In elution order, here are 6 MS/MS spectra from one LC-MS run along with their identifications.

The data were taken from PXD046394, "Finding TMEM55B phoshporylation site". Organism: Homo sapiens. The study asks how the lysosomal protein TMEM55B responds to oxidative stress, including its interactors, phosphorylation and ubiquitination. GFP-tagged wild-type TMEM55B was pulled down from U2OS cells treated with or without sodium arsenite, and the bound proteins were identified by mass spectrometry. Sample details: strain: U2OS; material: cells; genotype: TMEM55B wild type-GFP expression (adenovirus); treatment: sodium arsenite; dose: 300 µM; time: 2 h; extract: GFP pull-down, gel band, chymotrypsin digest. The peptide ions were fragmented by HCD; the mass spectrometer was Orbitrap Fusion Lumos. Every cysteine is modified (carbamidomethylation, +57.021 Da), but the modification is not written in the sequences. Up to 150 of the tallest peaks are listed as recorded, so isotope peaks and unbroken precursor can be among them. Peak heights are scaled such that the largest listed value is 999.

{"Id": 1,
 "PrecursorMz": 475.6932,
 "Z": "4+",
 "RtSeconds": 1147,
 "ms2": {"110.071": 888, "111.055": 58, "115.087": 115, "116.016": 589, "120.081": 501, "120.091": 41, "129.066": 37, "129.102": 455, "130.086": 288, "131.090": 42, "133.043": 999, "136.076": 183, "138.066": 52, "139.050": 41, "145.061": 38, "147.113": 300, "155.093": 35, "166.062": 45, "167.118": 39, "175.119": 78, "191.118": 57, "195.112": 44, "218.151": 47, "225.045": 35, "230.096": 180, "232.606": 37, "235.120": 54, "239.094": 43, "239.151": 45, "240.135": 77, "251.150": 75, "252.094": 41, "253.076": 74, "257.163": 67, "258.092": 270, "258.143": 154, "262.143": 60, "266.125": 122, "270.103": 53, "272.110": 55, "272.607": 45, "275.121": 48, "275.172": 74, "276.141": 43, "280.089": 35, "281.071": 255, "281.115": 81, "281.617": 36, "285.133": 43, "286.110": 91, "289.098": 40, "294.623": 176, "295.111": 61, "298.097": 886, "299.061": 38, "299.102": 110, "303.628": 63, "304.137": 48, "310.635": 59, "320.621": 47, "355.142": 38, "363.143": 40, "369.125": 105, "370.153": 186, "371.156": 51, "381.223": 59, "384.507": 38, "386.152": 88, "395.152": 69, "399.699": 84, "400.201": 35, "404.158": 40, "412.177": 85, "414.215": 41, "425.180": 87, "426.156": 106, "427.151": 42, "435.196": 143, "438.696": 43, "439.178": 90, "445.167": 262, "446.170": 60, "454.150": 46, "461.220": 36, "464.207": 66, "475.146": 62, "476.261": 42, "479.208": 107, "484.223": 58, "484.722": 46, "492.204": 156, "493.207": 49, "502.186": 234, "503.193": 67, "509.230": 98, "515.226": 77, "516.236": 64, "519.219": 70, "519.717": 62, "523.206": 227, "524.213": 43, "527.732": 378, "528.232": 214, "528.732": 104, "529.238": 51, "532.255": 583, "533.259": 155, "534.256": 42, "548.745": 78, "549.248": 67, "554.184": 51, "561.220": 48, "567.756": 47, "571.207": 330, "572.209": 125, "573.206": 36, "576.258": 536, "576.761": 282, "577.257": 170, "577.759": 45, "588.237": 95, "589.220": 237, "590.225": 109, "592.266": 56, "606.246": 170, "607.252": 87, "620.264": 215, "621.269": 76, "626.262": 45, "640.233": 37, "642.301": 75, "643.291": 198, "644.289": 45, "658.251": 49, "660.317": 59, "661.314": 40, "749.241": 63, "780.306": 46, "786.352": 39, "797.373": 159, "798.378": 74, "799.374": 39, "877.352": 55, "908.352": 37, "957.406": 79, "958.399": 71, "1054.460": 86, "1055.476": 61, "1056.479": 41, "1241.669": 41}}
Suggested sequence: CHFGSCPPCHQPCQK (very strong, 99%)
Calculated monoisotopic mass: 1898.7433 Da
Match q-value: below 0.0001
Peak annotations: a1 133.04, immonium H 110.07, b2 298.10, y4 532.26, y9++ 576.26, immonium F 120.08, y1-H2O 129.10, y8++ 527.73, b5-H2O 571.21, y1 147.11, y1-NH3 130.09, y9++ isotope 576.76, int(CP) 258.09, b3 445.17, b5 589.22, b4 502.19, int(PCHQ) 523.21, int(PPCHQ) 620.26, y8++ isotope 528.23, y5-NH3 643.29, int(CP-CO) 230.10, y9++ 2nd isotope 577.26, y6 797.37, int(PPCH) 492.20, y4 isotope 533.26, y2-NH3 258.14, b5-H2O isotope 572.21, int(HQ) 266.13, b2 isotope 299.10, b5 isotope 590.23, y7++ 479.21, int(CHQ) 426.16, y8++ 2nd isotope 528.73, b5-H2O++ 286.11, int(QPC) 386.15, y8 1054.46, y7 957.41, y4-NH3 515.23, int(PPCHQ) isotope 621.27, y2 275.17, y6 isotope 798.38, y8-NH3++ 519.22, int(PCH) 395.15, b4 isotope 503.19, y2-H2O 257.16, b6 749.24, y8-NH3++ isotope 519.72, b5++ 295.11, b3 isotope 446.17, y5 660.32, a2 270.10, y8++ 3rd isotope 529.24, int(PPCH) isotope 493.21, a5 561.22, y9++ 3rd isotope 577.76, y5-NH3 isotope 644.29, int(PP) 195.11, int(PCHQ) isotope 524.21, int(HF) 285.13, y1-NH3 isotope 131.09, b3-H2O 427.15, int(CQ) 289.10, y6 2nd isotope 799.37, int(PP-CO) 167.12, int(GS) 145.06, int(CPP) 355.14, y9+++ 384.51, b2-H2O 280.09

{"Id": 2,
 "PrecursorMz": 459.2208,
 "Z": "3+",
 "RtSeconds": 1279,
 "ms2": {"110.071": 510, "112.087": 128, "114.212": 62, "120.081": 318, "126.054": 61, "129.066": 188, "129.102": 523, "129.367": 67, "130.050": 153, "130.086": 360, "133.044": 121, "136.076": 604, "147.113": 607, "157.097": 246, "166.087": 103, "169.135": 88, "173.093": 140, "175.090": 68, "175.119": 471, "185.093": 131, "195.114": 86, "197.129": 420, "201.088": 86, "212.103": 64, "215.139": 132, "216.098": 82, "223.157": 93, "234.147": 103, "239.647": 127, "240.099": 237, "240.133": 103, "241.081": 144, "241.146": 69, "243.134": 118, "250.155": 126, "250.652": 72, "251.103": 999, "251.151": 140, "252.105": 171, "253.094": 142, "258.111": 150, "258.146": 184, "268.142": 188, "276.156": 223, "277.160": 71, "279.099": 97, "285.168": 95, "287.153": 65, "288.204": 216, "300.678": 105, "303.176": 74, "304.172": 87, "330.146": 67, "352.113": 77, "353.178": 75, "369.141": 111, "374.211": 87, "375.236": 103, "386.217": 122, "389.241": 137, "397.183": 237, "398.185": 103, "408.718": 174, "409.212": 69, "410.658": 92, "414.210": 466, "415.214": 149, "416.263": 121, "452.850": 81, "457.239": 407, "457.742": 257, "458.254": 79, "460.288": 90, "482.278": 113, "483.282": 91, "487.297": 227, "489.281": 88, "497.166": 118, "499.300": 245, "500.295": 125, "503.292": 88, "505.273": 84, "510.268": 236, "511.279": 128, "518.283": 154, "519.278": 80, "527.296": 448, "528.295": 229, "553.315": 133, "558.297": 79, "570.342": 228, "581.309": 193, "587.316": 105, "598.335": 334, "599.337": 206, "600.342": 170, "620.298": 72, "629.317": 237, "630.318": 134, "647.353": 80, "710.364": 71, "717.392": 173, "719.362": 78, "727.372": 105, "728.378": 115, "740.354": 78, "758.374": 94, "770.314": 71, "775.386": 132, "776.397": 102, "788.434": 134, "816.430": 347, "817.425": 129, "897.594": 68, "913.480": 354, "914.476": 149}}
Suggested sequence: DYSPPPVDSDRK (very strong, 99%)
Calculated monoisotopic mass: 1374.6416 Da
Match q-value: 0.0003
Peak annotations: a2 251.10, y1 147.11, immonium Y 136.08, y1-H2O 129.10, y8++ 457.24, y1-NH3 130.09, y8 913.48, y7 816.43, y8++ isotope 457.74, y7++ 408.72, a2 isotope 252.11, y8 isotope 914.48, y7 isotope 817.43, immonium R-NH3 112.09, b2 279.10, y4 505.27, y6 719.36, y5 620.30

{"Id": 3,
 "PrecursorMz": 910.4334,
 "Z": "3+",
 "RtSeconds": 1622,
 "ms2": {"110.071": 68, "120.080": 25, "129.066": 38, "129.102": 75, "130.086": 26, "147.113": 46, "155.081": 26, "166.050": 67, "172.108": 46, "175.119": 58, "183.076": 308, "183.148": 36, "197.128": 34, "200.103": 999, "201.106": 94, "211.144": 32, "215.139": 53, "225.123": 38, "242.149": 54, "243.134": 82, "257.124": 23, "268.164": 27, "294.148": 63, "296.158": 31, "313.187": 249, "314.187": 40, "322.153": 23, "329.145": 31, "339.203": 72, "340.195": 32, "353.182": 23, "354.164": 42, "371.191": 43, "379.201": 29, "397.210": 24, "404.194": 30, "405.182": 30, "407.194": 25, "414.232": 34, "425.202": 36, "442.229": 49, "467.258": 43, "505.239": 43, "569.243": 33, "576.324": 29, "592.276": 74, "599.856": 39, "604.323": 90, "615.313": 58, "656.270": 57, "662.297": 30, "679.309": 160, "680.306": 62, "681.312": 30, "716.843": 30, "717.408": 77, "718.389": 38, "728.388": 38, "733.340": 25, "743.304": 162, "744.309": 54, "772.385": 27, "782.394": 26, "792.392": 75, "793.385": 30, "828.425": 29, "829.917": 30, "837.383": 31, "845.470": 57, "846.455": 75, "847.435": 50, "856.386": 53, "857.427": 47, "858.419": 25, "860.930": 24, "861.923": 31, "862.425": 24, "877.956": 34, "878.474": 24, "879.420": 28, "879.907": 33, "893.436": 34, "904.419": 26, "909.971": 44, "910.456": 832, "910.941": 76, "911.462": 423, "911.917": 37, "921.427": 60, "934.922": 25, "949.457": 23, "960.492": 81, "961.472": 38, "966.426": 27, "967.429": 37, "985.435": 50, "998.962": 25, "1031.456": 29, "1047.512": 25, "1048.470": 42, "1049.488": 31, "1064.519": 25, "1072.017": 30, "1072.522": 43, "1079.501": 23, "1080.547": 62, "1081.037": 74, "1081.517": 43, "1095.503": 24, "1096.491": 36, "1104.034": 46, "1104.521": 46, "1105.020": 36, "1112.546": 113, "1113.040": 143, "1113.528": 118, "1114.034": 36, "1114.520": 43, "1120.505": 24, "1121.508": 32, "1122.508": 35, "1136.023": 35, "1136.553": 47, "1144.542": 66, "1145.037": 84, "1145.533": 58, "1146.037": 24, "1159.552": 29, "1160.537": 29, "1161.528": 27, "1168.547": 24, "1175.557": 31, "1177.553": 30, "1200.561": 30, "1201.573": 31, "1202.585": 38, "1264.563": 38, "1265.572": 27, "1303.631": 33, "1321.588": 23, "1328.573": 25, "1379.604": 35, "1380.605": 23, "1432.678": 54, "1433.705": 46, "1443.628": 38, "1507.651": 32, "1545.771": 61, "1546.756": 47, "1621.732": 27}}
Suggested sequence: AQLEPLQQHLQDSQQEISSM(ox)QM(ox)K (very strong, 99%)
Calculated monoisotopic mass: 2728.2796 Da
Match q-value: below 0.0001
Peak annotations: b2 200.10, b2-NH3 183.08, b3 313.19, y6 743.30, y6-CH4SO 679.31, b2 isotope 201.11, int(PLQQH) 604.32, y19++ isotope 1145.04, int(LE) 243.13, int(PLQQHL) 717.41, y7-CH4SO 792.39, y1-H2O 129.10, y5-CH4SO 592.28, int(PLQ) 339.20, immonium H 110.07, y19++ 1144.54, y2 294.15, y6-CH4SO isotope 680.31, y19++ 2nd isotope 1145.53, y5 656.27, y6 isotope 744.31, int(QL) 242.15, int(LE-CO) 215.14, y7 856.39, y8 985.44, b4 442.23, y1 147.11, a2 172.11, b19-NH3++ 1072.52, int(PLQQ) 467.26, int(QLE) 371.19, b3 isotope 314.19, int(LE-H2O) 225.12, y8-H2O 967.43, int(PL-CO) 183.15, b4-NH3 425.20, y12-CH4SO 1379.60, y19-NH3++ 1136.02, a4 414.23, y4 569.24, int(PL) 211.14, b3-NH3 296.16, y9-CH4SO 1049.49, y10-CH4SO 1177.55, y3-NH3 405.18, y3-H2O 404.19, y6-CH4SO 2nd isotope 681.31, b19-H2O++ 1072.02, y16-H2O++ 966.43, y1-NH3 130.09, y11 1328.57, y19++ 3rd isotope 1146.04, y12-CH4SO isotope 1380.61, int(QLE-H2O) 353.18, int(QQ) 257.12

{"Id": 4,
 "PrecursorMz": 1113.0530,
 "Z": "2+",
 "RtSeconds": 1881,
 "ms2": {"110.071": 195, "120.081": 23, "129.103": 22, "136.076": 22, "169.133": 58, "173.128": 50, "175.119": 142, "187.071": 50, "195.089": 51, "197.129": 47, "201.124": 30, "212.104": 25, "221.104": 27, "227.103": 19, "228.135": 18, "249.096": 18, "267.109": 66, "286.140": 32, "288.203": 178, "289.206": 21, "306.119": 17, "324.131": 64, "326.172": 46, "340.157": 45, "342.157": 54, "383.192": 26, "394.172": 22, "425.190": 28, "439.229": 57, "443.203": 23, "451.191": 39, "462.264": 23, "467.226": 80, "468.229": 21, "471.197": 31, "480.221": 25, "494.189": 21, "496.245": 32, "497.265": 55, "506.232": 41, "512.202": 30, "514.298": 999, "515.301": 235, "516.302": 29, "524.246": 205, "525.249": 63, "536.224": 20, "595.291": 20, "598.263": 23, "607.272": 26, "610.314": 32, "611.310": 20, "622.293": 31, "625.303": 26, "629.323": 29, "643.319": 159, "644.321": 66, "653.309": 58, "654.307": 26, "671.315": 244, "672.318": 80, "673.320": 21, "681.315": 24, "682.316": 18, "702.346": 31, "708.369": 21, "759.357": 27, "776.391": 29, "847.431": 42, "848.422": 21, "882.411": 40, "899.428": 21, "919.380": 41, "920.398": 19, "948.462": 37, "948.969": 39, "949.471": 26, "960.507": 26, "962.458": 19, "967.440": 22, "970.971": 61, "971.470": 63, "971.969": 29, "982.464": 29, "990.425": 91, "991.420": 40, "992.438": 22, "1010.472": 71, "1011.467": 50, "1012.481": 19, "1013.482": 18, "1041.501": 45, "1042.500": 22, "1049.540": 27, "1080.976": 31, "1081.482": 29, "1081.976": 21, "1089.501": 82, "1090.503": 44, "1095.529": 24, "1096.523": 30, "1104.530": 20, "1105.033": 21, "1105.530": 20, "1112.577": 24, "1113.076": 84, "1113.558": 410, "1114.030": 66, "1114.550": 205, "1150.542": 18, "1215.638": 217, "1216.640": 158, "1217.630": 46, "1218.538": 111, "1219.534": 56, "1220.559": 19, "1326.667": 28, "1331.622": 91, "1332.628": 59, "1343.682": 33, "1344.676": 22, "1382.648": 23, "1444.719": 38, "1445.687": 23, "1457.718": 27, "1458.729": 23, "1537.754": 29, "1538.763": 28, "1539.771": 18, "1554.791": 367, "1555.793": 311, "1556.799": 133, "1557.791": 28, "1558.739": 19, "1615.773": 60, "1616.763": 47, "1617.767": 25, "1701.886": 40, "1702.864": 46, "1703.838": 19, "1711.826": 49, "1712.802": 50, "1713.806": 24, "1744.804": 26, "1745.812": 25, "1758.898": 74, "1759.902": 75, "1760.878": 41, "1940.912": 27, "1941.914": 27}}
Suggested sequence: TVEHGFPNQPSALAFDPELR (very strong, 99%)
Calculated monoisotopic mass: 2224.0913 Da
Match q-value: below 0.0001
Peak annotations: y4 514.30, y14 1554.79, y14 isotope 1555.79, b6 671.32, y4 isotope 515.30, y11 1215.64, b5 524.25, immonium H 110.07, y2 288.20, a6 643.32, y11 isotope 1216.64, y1 175.12, y14 2nd isotope 1556.80, b10-H2O 1089.50, b4 467.23, b6 isotope 672.32, y16 isotope 1759.90, y16 1758.90, b9 1010.47, a6 isotope 644.32, int(EH) 267.11, int(EHG) 324.13, b5 isotope 525.25, b6-H2O 653.31, a4 439.23, y4-NH3 497.27, int(HGF) 342.16, int(HG) 195.09, a2 173.13, b16 1711.83, b10-H2O isotope 1090.50, y7 847.43, b5-H2O 506.23, y15 1701.89, b8 882.41, y17++ isotope 948.97, y17++ 948.46, y12 1343.68, int(EHGF) 471.20, b2 201.12, y6 776.39, y4 2nd isotope 516.30, y5 629.32, y14-NH3 1537.75, y12-NH3 1326.67, y14-NH3 isotope 1538.76, y14 3rd isotope 1557.79, y6-NH3 759.36, y13 1457.72, y8 960.51, y17++ 2nd isotope 949.47, b6-H2O isotope 654.31, int(PN) 212.10, b13-NH3++ 681.32, immonium F 120.08, y13 isotope 1458.73, y12 isotope 1344.68, b6 2nd isotope 673.32, y2 isotope 289.21, b4 isotope 468.23, p-NH3++ isotope 1105.03, p-NH3++ 2nd isotope 1105.53, p-NH3++ 1104.53, int(PE) 227.10, int(EH-H2O) 249.10, y14-NH3 2nd isotope 1539.77, int(EHG-H2O) 306.12

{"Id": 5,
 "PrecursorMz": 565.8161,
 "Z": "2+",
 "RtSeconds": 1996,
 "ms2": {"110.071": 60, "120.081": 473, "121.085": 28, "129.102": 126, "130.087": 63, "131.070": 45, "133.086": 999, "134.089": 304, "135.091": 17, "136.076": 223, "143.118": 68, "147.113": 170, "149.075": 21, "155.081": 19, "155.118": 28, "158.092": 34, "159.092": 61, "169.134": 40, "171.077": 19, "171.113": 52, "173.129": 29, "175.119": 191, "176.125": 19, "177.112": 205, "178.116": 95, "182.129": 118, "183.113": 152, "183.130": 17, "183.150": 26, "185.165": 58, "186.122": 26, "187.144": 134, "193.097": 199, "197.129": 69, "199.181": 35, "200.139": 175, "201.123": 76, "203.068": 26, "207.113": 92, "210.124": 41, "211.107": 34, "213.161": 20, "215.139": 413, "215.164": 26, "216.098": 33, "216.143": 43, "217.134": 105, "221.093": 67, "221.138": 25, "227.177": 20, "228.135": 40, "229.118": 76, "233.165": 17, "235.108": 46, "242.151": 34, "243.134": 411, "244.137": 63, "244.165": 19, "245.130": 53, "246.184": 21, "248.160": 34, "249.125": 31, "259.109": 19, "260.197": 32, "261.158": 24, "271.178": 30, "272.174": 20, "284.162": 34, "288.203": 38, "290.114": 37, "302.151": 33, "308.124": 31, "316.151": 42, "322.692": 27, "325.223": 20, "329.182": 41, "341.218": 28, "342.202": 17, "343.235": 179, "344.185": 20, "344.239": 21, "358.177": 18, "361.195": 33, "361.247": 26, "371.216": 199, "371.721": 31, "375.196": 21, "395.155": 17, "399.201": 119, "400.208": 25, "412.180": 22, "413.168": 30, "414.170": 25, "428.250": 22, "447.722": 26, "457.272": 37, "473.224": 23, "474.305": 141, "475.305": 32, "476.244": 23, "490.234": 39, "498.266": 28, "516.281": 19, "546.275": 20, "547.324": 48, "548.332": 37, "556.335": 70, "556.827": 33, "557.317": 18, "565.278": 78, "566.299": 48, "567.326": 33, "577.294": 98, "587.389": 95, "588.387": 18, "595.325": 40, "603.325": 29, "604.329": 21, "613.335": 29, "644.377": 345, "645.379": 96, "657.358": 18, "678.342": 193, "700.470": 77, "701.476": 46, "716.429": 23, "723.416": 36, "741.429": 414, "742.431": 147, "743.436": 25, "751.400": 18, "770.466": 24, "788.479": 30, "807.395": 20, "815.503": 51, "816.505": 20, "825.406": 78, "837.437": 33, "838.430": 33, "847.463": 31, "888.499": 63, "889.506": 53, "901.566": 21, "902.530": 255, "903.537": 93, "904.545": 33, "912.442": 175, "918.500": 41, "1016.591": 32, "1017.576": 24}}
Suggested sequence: LEFPPGFPVK (very strong, 99%)
Calculated monoisotopic mass: 1129.6172 Da
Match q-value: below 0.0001
Peak annotations: immonium F 120.08, y7 741.43, a2 215.14, b2 243.13, y6 644.38, y7++ 371.22, y3 343.24, y1 147.11, y7 isotope 742.43, y1-H2O 129.10, int(FPPG) 399.20, y6 isotope 645.38, y8 888.50, y1-NH3 130.09, b2 isotope 244.14, y8 isotope 889.51, y5 547.32, a2 isotope 216.14, int(PPGFPV) 595.33, int(PGF) 302.15, y7++ isotope 371.72, immonium F isotope 121.09, y6++ 322.69, int(FPPG) isotope 400.21, y7 2nd isotope 743.44, y3 isotope 344.24, y2 246.18, y3-H2O 325.22
Apparently also in the isolation window: GYSFTTTAER (2+), giving y1 175.12, b2 221.09, b3 308.12, y3 375.20, y4 476.24, y5 577.29, y6 678.34, y7 825.41, y8 912.44

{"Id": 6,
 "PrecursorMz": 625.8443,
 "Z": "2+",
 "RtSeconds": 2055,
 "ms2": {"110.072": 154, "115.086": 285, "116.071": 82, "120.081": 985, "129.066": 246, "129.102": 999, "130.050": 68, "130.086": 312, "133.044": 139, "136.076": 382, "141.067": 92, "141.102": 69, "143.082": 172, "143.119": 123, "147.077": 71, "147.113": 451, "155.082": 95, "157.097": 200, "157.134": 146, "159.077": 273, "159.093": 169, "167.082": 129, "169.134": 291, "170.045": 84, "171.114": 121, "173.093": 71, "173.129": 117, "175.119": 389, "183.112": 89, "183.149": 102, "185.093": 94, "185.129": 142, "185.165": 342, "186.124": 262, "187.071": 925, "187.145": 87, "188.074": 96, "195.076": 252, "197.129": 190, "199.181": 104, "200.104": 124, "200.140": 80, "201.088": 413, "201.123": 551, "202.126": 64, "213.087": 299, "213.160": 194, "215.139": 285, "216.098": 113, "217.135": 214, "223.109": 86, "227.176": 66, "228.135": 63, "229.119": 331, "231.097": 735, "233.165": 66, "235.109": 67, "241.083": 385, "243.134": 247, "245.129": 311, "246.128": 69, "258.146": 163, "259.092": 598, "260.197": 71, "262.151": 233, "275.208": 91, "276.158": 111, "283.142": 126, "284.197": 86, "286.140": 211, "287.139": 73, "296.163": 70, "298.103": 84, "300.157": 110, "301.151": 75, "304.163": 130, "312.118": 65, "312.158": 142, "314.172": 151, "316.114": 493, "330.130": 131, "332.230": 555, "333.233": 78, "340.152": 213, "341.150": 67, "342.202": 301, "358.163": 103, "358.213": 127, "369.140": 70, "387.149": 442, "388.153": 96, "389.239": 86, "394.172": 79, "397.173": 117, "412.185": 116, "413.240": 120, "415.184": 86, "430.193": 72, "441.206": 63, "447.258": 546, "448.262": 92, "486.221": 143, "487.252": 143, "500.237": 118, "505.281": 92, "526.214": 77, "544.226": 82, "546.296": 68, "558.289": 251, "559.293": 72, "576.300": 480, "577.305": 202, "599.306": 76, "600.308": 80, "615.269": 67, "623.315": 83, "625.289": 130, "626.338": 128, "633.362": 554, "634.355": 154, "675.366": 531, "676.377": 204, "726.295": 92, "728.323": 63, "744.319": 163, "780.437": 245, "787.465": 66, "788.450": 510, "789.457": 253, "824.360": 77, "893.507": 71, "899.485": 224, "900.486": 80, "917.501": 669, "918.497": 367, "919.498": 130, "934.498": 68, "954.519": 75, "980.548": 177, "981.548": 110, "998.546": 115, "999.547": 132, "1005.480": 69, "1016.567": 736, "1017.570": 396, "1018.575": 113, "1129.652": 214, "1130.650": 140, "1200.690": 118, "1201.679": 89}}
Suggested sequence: AAQSLFPFIEK (very strong, 99%)
Calculated monoisotopic mass: 1249.6707 Da
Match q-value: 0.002
Peak annotations: y1-H2O 129.10, immonium F 120.08, y5 633.36, y7++ 447.26, y1 147.11, y1-NH3 130.09, a2 115.09, y6 780.44, y8 980.55, b2 143.08, y2-H2O 258.15, y2 276.16, y8 isotope 981.55, y3 389.24, b6-H2O 600.31, y7 893.51, y9-NH3++ 546.30, b4-NH3 341.15